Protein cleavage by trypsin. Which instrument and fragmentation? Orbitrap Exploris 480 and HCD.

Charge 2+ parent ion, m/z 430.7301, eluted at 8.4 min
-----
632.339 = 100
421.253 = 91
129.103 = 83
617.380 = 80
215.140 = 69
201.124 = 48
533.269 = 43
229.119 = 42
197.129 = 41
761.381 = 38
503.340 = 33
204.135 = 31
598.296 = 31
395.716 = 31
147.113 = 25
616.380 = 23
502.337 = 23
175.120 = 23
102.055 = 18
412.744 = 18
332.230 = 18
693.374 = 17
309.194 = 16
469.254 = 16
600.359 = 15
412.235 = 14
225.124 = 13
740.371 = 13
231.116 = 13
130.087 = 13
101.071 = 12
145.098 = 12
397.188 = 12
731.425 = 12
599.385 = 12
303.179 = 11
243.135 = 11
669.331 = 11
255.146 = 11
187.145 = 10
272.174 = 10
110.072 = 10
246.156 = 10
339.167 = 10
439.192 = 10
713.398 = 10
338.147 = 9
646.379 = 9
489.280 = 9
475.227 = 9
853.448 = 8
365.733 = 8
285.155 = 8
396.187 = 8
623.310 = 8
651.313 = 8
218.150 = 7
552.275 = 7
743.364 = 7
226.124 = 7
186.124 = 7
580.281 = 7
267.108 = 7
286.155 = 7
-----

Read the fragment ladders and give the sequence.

The precursor at m/z 430.7301, charge 2+, has a neutral mass of 859.446 Da.

Reading from the C-terminal end, the y series starts at water plus a proton (19.018):
y1 175.120: +156.102 = R
y2 303.179: +128.059 = Q
y4 533.269: +230.090 = tentatively E + T, or M + V, order unknown
y5 632.339: +99.070 = V
y6 761.381: +129.042 = E
Taking the last y ion from MH+ leaves 99.07 = V

The steps fix VEV[230.090]QR, where a mass stands for residues that they leave open.

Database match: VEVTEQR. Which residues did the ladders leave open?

Gap 230.090 -> TE (230.090)
Total: 859.440 Da calculated, 859.446 Da from the precursor.

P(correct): 99%
Ion assignments: 175.12 y1, 303.18 y2, 533.27 y4, 632.34 y5, 761.38 y6, 229.12 b2, 286.16 y2-NH3, 743.36 y6-H2O, 201.12 a2, 101.07 imm Q, 102.06 imm E